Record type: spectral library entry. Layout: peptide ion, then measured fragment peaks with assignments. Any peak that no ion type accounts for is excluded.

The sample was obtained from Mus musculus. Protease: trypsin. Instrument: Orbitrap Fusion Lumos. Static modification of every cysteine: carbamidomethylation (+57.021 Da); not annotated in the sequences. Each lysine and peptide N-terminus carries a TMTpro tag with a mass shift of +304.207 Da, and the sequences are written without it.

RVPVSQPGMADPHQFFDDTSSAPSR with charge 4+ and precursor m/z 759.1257
pk 110.071 24 [imm(H)]
pk 120.080 7 [imm(F)]
pk 155.081 5 [int PG]
pk 175.118 8 [y1]
pk 207.123 12 [int PH-CO]
pk 235.118 49 [int PH]
pk 266.124 9 [int HQ]
pk 286.121 3 [int PGM]
pk 305.213 4 [tag ion]
pk 342.176 14 [y3-NH3]
pk 357.157 3 [int PGMA]
pk 359.203 7 [y3]
pk 363.177 9 [int PHQ]
pk 378.128 3 [int FDD]
pk 430.239 5 [y4]
pk 461.315 4 [b1]
pk 472.185 13 [int PGMAD]
pk 486.300 15 [b6++]
pk 510.245 3 [int PHQF]
pk 517.271 4 [y5]
pk 534.826 4 [b7++]
pk 543.356 10 [b2-NH3]
pk 559.634 3 [b13+++]
pk 604.303 6 [y6]
pk 664.373 3 [b10++]
pk 705.350 26 [y7]
pk 739.475 4 [b4-NH3]
pk 820.377 23 [y8]
pk 843.532 3 [b5]
pk 935.403 14 [y9]
pk 943.598 20 [a6]
pk 971.593 12 [b6]
pk 1082.470 31 [y10]
pk 1125.667 24 [b8]
pk 1211.527 4 [y11-H2O]
pk 1229.539 38 [y11]
pk 1256.706 19 [b9]
pk 1339.589 5 [y12-H2O]
pk 1340.573 19 [y12-NH3]
pk 1357.599 20 [y12]
pk 1442.770 100 [b11]
pk 1494.657 6 [y13]
pk 1591.706 6 [y14]
Est. probability: 99%